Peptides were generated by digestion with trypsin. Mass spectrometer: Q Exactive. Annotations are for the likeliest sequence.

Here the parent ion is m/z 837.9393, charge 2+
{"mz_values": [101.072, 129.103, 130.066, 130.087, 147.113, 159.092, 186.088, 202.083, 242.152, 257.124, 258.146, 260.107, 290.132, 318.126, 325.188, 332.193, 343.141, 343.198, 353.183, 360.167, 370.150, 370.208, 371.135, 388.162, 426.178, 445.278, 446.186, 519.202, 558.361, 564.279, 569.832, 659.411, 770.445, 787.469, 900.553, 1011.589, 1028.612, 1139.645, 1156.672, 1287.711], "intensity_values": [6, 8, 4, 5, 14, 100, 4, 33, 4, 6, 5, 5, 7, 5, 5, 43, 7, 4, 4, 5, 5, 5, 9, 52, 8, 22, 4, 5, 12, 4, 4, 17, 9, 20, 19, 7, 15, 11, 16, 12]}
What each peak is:
y1 +K	147.113
y3 +GQ	332.193
y4 +I	445.278
y5 +L	558.361
y6 +T	659.411
y7 +Q	787.469
y8 +I	900.553
y9 +Q	1028.612
y10 +Q	1156.672
y11 +M	1287.711
b2 +SN	202.083
b3 +W	388.162
b4 +M	519.202
y1-H2O	129.103
y1-NH3	130.087
y2-NH3	258.146
y7-NH3	770.445
y9-NH3	1011.589
y10-NH3	1139.645
y10-H2O++	569.832
b3-H2O	370.150
b3-NH3	371.135
a3	360.167
int(GQ)	186.088
int(QI)	242.152
int(QQ)	257.124
int(MQ)	260.107
int(WM-CO)	290.132
int(WM)	318.126
int(IQT-H2O)	325.188
int(IQT)	343.198
int(QQI)	370.208
int(WMQ)	446.186
imm(Q)	101.072
imm(W)	159.092
Candidate: SNWMQQIQTLIGQK
ID confidence: 0.99
PTMs: none
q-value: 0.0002
Observed mass: 1673.864 Da
Order taken from the database: S1-N2, G12-Q13